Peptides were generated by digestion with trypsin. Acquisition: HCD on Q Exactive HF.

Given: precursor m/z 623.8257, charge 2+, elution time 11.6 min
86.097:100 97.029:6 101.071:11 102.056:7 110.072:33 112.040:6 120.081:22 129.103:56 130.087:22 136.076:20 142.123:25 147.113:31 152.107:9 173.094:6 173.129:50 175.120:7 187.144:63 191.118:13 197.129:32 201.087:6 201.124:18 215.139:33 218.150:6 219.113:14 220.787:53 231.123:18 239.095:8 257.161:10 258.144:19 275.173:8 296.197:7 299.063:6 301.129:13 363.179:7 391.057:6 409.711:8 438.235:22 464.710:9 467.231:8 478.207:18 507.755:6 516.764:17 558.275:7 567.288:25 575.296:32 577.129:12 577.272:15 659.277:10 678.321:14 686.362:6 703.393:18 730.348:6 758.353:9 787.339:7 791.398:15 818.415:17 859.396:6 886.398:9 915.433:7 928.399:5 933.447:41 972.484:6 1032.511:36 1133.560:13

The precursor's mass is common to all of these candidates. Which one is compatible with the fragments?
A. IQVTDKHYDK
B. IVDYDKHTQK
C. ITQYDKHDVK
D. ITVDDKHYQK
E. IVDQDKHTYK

The answer is D.

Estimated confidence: near certain
Fragment assignments:
| m/z | ion |
|---|---|
| 86.097 | Imm-L/I |
| 187.144 | a2 |
| 129.103 | y1-H2O |
| 173.129 | internal TV-CO |
| 933.447 | y7 |
| 1032.511 | y8 |
| 110.072 | Imm-H |
| 215.139 | b2 |
| 197.129 | b2-H2O |
| 575.296 | y4 |
| 147.113 | y1 |
| 567.288 | y9++ |
| 438.235 | y3 |
| 130.087 | y1-NH3 |
| 136.076 | Imm-Y |
| 258.144 | y2-NH3 |
| 201.124 | internal TV |
| 703.393 | y5 |
| 516.764 | y8++ |
| 818.415 | y6 |
| 791.398 | b7-H2O |
| 301.129 | internal HY |
| 1133.560 | y9 |
| 101.071 | Imm-Q |
| 257.161 | y2-H2O |
| 467.231 | y7++ |
| 275.173 | y2 |
| 409.711 | y6++ |
| 296.197 | b3-H2O |
| 915.433 | y7-H2O |
| 558.275 | y4-NH3 |
| 686.362 | y5-NH3 |
| 507.755 | y8-H2O++ |
| 972.484 | b8 |